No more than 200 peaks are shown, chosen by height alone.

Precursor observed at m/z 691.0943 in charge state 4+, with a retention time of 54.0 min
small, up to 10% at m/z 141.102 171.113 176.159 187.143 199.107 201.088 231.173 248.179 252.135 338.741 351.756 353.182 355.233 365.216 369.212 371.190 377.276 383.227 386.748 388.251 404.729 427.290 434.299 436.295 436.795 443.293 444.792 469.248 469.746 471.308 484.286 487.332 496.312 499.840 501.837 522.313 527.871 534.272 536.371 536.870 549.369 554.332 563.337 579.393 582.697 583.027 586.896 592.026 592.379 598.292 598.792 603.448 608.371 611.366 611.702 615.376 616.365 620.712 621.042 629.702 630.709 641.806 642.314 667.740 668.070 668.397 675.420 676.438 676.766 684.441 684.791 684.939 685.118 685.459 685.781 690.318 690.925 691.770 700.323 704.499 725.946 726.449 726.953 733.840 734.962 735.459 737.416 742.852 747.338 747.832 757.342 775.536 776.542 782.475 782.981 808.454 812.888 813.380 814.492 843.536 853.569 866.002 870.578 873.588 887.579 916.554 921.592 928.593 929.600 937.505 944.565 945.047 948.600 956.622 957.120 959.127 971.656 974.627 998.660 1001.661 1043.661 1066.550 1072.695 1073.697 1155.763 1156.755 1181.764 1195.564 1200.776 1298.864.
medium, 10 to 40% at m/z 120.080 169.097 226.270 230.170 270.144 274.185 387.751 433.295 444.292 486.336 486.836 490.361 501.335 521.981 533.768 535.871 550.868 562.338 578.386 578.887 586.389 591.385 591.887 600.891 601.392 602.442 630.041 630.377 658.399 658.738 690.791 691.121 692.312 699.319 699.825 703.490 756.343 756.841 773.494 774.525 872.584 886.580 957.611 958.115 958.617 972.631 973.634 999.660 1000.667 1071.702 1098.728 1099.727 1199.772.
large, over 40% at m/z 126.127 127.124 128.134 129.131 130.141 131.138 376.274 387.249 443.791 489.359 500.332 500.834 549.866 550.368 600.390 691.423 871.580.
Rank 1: (tmt)-VAAHEAEEESDNIAEDFLEGK(tmt)
How sure: confident, 99%
Modifications: a TMT 6/10/11-plex tag on the N-terminus and a TMT 6/10/11-plex tag on K21 | Molecular formula: C113[13C]8H187N27[15N]2O44 | Precursor error: -0.5 ppm | Explained intensity: 26% | Backbone bonds with an ion: 15 of 20 | Protein match: Vacuolar protein sorting-associated protein 37A (VPS37A, Q8NEZ2) | Residues: 336-356 | Organism: Homo sapiens | Neutral mass: 2760.348 Da
Marked peaks: 376.274 -> y1 | 433.295 -> y2 | 562.338 -> y3 | 675.420 -> y4 | 471.308 -> b3 | 608.371 -> b4 | 737.416 -> b5 | 369.212 -> b5++ | 808.454 -> b6 | 404.729 -> b6++ | 469.248 -> b7++ | 533.768 -> b8++ | 1195.564 -> b9 | 598.292 -> b9++ | 641.806 -> b10++ | 699.319 -> b11++ | 756.343 -> b12++ | 812.888 -> b13++ | 658.399 -> y4-NH3 | 747.338 -> b12-H2O++ | 747.832 -> b12-NH3++ | 120.080 -> immonium F | 230.170 -> intact tag | 126.127 -> reporter | 127.124 -> reporter | 128.134 -> reporter | 129.131 -> reporter | 130.141 -> reporter | 131.138 -> reporter | 231.173 -> intact tag 13C | 377.276 -> y1 13C | 434.299 -> y2 13C | 469.746 -> b7++ 13C | 534.272 -> b8++ 13C | 563.337 -> y3 13C | 598.792 -> b9++ 13C | 642.314 -> b10++ 13C | 699.825 -> b11++ 13C | 700.323 -> b11++ 13C2 | 756.841 -> b12++ 13C | 757.342 -> b12++ 13C2

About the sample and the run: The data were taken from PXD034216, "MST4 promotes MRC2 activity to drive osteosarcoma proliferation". Species of origin: Homo sapiens. Sample conditions: strain: SaOS-2; material: osteosarcoma cells; tmt mix: MST4 overexpression and empty vector control, three replicates each. Protease for the digest: trypsin. How were the spectra acquired? On Orbitrap Fusion, using HCD.